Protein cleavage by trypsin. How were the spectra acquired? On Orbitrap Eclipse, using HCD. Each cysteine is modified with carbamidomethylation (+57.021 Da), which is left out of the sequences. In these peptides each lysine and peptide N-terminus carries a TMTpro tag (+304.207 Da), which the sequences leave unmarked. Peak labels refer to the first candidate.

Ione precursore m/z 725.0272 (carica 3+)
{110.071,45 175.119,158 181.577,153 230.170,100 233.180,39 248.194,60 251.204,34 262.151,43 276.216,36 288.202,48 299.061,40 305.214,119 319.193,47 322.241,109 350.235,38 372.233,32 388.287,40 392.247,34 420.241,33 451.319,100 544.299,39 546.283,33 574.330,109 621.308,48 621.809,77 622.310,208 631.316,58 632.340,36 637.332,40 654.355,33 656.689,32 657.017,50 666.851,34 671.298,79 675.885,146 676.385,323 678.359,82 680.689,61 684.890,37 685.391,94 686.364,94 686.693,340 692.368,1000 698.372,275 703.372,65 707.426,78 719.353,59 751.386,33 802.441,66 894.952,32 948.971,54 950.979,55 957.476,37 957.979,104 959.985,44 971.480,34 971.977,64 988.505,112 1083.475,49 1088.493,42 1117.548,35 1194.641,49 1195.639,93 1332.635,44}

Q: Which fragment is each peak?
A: y1 = 175.119, y2 = 288.202, tag ion = 305.214, b4-98^2+ = 372.233, b8-98^2+ = 544.299, y5 = 574.330, b10-98^2+ = 637.332, precursor-98^3+ = 692.368, y6 = 703.372, precursor-17^3+ = 719.353, b12-98^2+ = 751.386, y7 = 802.441, y9-17 = 971.480, y9 = 988.505, y10 = 1117.548, y13 = 1332.635

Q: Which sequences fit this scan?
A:
1. RRGS[Phospho]GSAEGEVEASQLR [0.95]

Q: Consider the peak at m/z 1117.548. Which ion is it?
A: It is y10 at m/z 1117.548: the last 10 residues (EGEVEASQLR), charge 1+.

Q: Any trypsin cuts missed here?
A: 2, on the C-terminal side of R1 and R2.